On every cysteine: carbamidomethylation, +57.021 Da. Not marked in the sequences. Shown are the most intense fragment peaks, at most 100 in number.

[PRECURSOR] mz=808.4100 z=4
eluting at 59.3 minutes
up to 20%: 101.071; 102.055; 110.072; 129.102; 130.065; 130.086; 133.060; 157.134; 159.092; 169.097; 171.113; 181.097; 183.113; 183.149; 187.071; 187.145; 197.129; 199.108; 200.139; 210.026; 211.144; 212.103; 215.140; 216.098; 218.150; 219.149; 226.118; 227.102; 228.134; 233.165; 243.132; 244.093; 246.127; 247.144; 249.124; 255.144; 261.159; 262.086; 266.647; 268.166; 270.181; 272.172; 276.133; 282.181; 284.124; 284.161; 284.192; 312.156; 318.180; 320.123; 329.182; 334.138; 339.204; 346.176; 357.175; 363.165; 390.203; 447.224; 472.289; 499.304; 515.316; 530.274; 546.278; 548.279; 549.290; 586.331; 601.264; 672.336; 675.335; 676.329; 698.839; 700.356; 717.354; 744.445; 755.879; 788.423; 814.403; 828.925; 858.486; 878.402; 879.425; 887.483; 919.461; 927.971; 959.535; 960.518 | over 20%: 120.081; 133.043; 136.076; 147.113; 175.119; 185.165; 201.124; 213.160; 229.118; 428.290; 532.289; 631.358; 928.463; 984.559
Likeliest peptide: LVGEFLEVTCINPTFICDHPQIMSPLAK isolated at M+1
Match probability: 90%
Mods: only the fixed ones
Chemical formula: C145H229N35O42S3
Monoisotopic mass: 3228.6022 Da
Share of listed intensity explained: 39%
Protein match: Lysine--tRNA ligase (KARS1, Q15046)
Stretches of unproven order: L1-V2, E4-E7, T9-N12, F15-I16, C17-H19, P20-M23, P25-L26
Peak assignments: 147.11 = y1, 218.15 = y2, 428.29 = y4, 515.32 = y5, 984.56 = y9, 698.84 = y12^2, 828.93 = y14^2, 879.43 = y15^2, 927.97 = y16^2, 213.16 = b2, 270.18 = b3, 788.42 = b7, 887.48 = b8, 129.10 = y1-H2O, 130.09 = y1-NH3, 200.14 = y2-H2O, 201.12 = y2-NH3, 919.46 = y16-NH3^2, 185.17 = a2, 282.18 = int. PLA, 334.14 = int. GEF, 339.20 = int. PQI, 346.18 = int. PTF, 390.20 = int. EFL, 447.22 = int. GEFL, 101.07 = immonium Q, 102.06 = immonium E, 110.07 = immonium H, 120.08 = immonium F, 133.04 = immonium C(cam)

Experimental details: Organism: Homo sapiens. The sample: material: ejaculated spermatozoa. Protein cleavage by trypsin. MS/MS fragmentation: HCD.